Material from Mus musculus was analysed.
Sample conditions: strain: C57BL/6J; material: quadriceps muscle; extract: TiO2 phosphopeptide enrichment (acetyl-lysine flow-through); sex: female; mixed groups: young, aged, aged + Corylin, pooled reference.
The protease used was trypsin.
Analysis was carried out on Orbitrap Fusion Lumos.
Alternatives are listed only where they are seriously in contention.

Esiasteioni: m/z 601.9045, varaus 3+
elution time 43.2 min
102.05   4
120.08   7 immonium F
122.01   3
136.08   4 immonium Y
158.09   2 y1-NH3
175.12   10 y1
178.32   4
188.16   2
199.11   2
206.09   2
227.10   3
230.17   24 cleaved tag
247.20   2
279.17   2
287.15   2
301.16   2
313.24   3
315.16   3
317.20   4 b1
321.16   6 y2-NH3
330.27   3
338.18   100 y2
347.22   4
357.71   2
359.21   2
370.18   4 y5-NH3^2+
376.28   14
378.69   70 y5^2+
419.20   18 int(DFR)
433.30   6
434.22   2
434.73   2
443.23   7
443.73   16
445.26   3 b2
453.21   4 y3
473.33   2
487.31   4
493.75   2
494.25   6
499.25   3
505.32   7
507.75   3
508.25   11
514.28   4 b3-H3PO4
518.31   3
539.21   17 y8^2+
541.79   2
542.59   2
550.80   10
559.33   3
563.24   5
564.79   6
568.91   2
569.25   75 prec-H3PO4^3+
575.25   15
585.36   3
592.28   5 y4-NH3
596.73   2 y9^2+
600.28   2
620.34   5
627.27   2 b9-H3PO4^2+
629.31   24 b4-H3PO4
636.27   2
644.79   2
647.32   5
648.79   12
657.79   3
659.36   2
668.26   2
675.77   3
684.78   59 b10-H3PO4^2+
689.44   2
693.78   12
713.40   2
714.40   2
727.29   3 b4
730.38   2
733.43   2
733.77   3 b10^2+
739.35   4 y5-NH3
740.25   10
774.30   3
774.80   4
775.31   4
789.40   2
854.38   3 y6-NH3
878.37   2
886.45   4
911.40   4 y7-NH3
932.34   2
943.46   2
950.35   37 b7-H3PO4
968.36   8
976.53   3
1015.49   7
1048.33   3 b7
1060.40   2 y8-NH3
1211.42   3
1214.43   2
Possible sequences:
1. [TMT6plex]-SQS[Phospho]DC[Methylthio]GDFRDYR | confident
Mods: a TMT 6/10/11-plex tag on the N-terminus, phosphorylation on S3 and methylthio (MMTS) blocking on C5 | Formula: C67[13C]4H108N20[15N]O28PS2 | Monoisotopic mass: 1802.6956 Da | Precursor mass error: -2.2 ppm | Share of listed intensity explained: 63% | Cleavages seen: 8 of 11 | Organism: Mus musculus | Neutral mass: 1802.692 Da